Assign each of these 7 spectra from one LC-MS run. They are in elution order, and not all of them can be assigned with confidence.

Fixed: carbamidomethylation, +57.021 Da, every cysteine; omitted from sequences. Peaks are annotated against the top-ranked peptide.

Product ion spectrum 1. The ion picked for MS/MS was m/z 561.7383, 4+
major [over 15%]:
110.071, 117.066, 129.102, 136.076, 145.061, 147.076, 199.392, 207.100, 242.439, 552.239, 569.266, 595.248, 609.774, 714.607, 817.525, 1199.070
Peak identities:
mz,ion
569.266,y5
609.774,y12++
145.061,b2
552.239,y5-NH3
117.066,a2
110.071,imm(H)
136.076,imm(Y)
Assignment: SGSGQSSGYSQHGSGSSHSSGYR, probability 60%
Observed mass: 2242.924 Da

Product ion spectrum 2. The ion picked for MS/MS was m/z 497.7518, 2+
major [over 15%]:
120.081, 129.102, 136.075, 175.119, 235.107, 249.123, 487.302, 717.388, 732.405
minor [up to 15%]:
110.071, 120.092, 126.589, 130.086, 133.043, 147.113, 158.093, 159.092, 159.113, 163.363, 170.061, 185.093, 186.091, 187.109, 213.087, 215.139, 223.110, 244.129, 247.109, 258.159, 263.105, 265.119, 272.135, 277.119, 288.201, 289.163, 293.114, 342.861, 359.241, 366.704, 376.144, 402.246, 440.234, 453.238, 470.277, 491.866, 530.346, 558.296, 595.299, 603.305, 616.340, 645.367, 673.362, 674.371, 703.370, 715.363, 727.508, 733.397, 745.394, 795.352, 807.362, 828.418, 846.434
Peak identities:
mz,ion
175.119,y1
289.163,y2
402.246,y3
530.346,y4
645.367,y5
732.405,y6
366.704,y6++
440.234,y7++
263.105,b2
158.093,y1-NH3
272.135,y2-NH3
715.363,y6-NH3
235.107,a2
244.129,DK internal
120.081,imm(F)
Assignment: DFSDKINR, probability 98%
Mass error: +1.1 ppm
Matched intensity: 42%
Observed mass: 993.489 Da
Residues whose order the peaks leave open: none

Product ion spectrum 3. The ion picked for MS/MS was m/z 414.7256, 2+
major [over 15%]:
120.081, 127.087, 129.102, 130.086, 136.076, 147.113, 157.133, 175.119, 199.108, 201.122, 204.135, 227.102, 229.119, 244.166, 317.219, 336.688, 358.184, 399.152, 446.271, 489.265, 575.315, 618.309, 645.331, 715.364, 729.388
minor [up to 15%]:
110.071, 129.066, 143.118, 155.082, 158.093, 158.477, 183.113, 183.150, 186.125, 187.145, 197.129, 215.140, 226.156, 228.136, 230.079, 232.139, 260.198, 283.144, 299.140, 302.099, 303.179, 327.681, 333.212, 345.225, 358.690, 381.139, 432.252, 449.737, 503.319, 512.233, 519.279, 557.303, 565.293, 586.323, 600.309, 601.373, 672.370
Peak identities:
mz,ion
147.113,y1
204.135,y2
317.219,y3
432.252,y4
489.265,y5
618.309,y6
715.364,y7
358.184,y7++
512.233,b5
129.102,y1-H2O
130.086,y1-NH3
186.125,y2-H2O
600.309,y6-H2O
183.150,a2
302.099,EGD internal
399.152,PEGD internal
Assignment: LPEGDLGK, probability 99%
Mass error: -2.7 ppm
Matched intensity: 37%
Observed mass: 827.437 Da
Residues whose order the peaks leave open: none

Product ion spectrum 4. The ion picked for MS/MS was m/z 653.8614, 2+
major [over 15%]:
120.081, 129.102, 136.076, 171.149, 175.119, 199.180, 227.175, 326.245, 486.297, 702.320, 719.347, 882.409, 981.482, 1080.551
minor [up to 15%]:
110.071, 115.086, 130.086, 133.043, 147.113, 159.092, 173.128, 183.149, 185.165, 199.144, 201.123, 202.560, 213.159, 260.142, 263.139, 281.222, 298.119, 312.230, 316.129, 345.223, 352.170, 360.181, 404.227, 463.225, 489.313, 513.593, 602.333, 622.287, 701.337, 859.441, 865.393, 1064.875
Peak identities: none made
Assignment: unidentified
Observed mass: 1305.708 Da

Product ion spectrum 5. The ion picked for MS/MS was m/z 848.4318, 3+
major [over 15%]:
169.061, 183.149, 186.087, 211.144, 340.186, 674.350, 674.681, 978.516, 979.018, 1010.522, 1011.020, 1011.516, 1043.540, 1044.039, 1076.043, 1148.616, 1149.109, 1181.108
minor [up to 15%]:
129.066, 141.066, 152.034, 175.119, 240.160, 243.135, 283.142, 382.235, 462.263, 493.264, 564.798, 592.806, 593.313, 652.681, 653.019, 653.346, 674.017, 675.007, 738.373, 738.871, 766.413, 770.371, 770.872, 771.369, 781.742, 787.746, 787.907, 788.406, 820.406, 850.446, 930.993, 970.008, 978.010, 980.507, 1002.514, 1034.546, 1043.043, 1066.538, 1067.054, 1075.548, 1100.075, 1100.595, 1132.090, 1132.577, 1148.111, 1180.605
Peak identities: none made
Assignment: unidentified
Observed mass: 2542.274 Da

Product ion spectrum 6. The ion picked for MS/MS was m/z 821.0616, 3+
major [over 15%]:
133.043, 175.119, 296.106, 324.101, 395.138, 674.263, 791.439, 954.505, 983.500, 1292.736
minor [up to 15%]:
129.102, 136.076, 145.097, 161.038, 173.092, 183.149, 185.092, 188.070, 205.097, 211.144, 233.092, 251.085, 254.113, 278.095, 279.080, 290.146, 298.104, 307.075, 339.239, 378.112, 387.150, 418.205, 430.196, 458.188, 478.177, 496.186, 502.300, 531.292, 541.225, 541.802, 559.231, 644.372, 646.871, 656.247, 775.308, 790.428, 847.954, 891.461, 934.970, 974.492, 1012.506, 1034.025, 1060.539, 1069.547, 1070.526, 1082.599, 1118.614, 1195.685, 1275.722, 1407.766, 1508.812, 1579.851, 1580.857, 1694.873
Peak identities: none made
Assignment: unknown
Observed mass: 2460.163 Da

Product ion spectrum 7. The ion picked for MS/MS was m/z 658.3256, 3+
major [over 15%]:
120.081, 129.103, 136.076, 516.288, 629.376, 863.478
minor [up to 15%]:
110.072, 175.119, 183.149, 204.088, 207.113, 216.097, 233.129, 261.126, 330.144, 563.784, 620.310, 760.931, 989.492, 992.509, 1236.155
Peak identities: none made
Assignment: no peptide assigned
Observed mass: 1971.955 Da

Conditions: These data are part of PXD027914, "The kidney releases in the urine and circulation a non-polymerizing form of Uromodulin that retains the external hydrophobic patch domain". Source species: Homo sapiens. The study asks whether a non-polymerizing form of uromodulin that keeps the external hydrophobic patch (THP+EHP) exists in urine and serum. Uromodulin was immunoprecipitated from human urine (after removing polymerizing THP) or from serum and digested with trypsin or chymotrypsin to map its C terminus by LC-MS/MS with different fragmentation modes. The sample: material: urine; method: Orbitrap Exploris 480, FAIMS 3 compensation voltages, 180 min gradient. Cleavage enzyme: trypsin. The spectra were recorded with HCD fragmentation.